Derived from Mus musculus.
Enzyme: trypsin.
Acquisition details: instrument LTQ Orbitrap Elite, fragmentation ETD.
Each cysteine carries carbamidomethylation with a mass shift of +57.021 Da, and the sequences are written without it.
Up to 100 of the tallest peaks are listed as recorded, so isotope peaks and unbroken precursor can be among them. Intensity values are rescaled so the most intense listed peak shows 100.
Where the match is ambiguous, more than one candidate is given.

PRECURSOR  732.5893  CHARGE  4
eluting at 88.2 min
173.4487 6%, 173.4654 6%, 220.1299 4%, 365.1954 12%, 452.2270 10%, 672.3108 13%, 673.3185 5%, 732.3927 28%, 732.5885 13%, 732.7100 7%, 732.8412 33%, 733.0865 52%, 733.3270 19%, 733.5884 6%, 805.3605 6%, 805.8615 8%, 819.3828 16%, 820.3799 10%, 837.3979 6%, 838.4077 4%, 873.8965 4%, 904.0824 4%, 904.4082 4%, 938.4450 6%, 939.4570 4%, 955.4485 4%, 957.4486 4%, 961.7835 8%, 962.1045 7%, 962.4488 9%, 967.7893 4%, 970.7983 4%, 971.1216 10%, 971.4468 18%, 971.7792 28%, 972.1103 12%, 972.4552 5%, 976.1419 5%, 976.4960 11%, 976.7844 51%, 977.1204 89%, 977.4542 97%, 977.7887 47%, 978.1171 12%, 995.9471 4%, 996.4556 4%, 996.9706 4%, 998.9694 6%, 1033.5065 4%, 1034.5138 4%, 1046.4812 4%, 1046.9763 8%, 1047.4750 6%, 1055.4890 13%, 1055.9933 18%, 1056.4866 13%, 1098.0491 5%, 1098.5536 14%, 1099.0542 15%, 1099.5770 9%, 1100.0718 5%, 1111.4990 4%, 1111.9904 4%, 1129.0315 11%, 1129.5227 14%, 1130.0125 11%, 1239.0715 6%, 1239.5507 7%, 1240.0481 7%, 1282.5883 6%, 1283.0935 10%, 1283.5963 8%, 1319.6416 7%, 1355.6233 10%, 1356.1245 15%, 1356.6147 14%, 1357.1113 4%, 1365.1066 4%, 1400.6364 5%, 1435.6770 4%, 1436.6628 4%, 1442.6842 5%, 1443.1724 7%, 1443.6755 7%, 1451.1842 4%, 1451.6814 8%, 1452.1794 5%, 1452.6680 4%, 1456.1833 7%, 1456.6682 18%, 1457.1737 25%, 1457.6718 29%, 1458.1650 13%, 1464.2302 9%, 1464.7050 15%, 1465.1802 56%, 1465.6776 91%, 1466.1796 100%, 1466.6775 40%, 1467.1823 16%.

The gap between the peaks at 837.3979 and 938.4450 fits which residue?
The difference is 101.0471, which corresponds to threonine (T), residue mass 101.0477.

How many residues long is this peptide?
26 amino acid residues.

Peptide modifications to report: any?
The answer is no.

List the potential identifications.
TTYPIDETMIHNGPPHSSNFGYSYAK (confidence 99%)

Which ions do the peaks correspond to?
[(220.1299, "c(2)"), (365.1954, "z(3)"), (452.2270, "z(4)"), (672.3108, "z(6)"), (673.3185, "z(6)+H"), (732.5885, "precursor++++"), (732.8412, "precursor++++ isotope"), (733.0865, "precursor++++ 2nd isotope"), (805.3605, "z(15)++"), (805.8615, "z(15)++ isotope"), (819.3828, "z(7)"), (820.3799, "z(7) isotope"), (837.3979, "c(7)"), (838.4077, "c(7) isotope"), (873.8965, "z(16)++"), (938.4450, "c(8)"), (995.9471, "z(18)++"), (996.4556, "z(18)++ isotope"), (1046.4812, "z(19)++"), (1046.9763, "z(19)++ isotope"), (1047.4750, "z(19)++ 2nd isotope"), (1055.4890, "c(19)++"), (1055.9933, "c(19)++ isotope"), (1056.4866, "c(19)++ 2nd isotope"), (1129.0315, "c(20)++"), (1239.0715, "c(22)++"), (1282.5883, "c(23)++"), (1283.0935, "c(23)++ isotope"), (1283.5963, "c(23)++ 2nd isotope"), (1319.6416, "c(11)")]